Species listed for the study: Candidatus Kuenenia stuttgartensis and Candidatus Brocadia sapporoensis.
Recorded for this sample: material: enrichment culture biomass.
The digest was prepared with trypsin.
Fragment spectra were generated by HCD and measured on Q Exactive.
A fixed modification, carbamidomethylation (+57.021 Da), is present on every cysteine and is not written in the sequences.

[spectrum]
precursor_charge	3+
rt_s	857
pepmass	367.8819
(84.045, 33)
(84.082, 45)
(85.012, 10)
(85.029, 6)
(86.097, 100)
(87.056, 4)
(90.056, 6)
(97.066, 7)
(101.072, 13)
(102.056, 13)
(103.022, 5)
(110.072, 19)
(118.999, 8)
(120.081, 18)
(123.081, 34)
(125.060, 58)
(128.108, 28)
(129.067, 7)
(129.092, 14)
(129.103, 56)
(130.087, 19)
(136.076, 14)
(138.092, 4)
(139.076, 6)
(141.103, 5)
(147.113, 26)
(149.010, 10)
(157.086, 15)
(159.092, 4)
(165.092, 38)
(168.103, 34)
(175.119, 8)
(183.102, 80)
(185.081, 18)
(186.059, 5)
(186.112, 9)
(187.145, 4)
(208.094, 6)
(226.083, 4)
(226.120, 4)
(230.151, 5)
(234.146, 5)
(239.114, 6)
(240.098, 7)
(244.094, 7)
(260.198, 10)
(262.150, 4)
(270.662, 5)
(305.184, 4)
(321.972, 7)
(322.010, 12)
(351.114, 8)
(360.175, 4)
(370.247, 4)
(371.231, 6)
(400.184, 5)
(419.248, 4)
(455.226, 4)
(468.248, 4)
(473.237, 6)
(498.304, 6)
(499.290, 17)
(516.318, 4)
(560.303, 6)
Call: TKNELQQLK
Reliability: confident
Next best: none in contention
PTMs: none; Calculated mass: 1100.6190 Da; Intensity explained: 39%; Cleavages seen: 5 of 8; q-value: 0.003; Stretches of unproven order: T1-K2, N3-E4
Fragment ions: 147.113 y1 | 260.198 y2 | 516.318 y4 | 230.151 b2 | 473.237 b4 | 129.103 y1-H2O | 130.087 y1-NH3 | 370.247 y3-H2O | 371.231 y3-NH3 | 498.304 y4-H2O | 499.290 y4-NH3 | 455.226 b4-H2O | 84.045 imm E-H2O | 84.082 imm K-NH3 | 86.097 imm L/I | 87.056 imm N | 101.072 imm Q | 102.056 imm E